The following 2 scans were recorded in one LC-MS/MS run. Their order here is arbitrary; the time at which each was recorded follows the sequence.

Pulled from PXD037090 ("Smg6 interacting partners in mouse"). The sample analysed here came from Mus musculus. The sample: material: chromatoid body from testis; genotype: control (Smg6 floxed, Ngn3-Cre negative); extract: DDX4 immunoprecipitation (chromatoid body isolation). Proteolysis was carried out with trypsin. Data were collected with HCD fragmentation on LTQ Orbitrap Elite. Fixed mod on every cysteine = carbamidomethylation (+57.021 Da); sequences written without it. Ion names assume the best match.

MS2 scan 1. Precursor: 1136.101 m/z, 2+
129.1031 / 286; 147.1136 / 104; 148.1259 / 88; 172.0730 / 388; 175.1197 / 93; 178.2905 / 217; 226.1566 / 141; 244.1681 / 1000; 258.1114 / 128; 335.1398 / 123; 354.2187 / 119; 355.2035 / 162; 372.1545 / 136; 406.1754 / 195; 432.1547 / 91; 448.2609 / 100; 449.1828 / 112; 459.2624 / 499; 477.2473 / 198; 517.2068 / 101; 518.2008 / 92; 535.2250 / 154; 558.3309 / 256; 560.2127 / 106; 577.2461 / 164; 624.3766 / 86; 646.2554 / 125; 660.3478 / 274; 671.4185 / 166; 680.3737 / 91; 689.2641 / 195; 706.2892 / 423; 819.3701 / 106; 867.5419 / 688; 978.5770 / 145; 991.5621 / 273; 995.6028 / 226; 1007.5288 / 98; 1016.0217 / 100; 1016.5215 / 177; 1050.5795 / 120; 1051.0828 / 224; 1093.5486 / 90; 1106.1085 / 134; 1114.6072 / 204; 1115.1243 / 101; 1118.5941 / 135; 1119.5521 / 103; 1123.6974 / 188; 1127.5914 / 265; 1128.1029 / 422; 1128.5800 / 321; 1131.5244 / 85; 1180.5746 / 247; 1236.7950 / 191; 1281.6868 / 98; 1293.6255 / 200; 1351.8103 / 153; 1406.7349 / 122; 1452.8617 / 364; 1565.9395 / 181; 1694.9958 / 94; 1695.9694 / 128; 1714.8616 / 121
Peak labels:
y2 244.1681
y8 867.5419
y4 459.2624
b5 706.2892
p-NH3++ isotope 1128.1029
b1 172.0730
y13 1452.8617
y1-H2O 129.1031
p-NH3++ 1127.5914
y5 558.3309
y9 995.6028
y18++ isotope 1051.0828
b5-NH3 689.2641
YNQ internal 406.1754
y11 1236.7950
y10 1123.6974
y14 1565.9395
y6 671.4185
b4 577.2461
y3-NH3 355.2035
YNQE internal 535.2250
y12 1351.8103
y9-NH3 978.5770
y2-H2O 226.1566
NQE internal 372.1545
QE internal 258.1114
b2 335.1398
y18++ 1050.5795
y3-H2O 354.2187
b3 449.1828
b4-NH3 560.2127
b6 819.3701
y1 147.1136
y15 1694.9958
b3-NH3 432.1547
PVLVSQ internal 624.3766
b9-NH3 1131.5244
Putative peptide: (+43.01)-QYNQEITDLKQPVLVSQPK - fairly confident
RT: 22.2 min

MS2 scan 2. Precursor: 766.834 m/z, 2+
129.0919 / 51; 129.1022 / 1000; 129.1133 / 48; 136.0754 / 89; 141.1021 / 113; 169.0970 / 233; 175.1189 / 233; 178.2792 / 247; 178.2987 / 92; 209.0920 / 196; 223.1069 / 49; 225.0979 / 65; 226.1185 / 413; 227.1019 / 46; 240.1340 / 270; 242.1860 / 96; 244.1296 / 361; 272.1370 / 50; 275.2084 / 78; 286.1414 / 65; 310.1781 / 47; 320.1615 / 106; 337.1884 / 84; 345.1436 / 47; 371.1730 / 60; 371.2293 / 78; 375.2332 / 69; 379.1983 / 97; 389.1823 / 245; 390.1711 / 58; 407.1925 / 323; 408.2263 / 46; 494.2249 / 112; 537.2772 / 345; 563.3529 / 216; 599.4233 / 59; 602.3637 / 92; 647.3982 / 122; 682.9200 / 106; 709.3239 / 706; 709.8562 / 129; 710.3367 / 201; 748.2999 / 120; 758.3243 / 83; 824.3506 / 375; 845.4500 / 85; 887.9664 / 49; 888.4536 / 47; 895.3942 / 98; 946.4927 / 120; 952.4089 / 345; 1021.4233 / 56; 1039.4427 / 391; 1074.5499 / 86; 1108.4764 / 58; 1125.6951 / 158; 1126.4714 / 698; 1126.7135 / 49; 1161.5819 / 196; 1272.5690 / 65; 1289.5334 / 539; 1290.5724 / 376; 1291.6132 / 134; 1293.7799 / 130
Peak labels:
b7 709.3239
y11 1126.4714
y12 1289.5334
b2-H2O 226.1185
y10 1039.4427
b8 824.3506
b2 244.1296
y4 537.2772
y9 952.4089
b3 407.1925
b3-H2O 389.1823
y1 175.1189
b4 494.2249
y8 895.3942
a3 379.1983
immonium Y 136.0754
p-NH3++ 758.3243
y11-H2O 1108.4764
b3-NH3 390.1711
y10-H2O 1021.4233
y2-NH3 272.1370
immonium R 129.1133
b2-NH3 227.1019
Putative peptide: DKYSSGAN(+0.98)GDTFNR - confident
RT: 9.5 min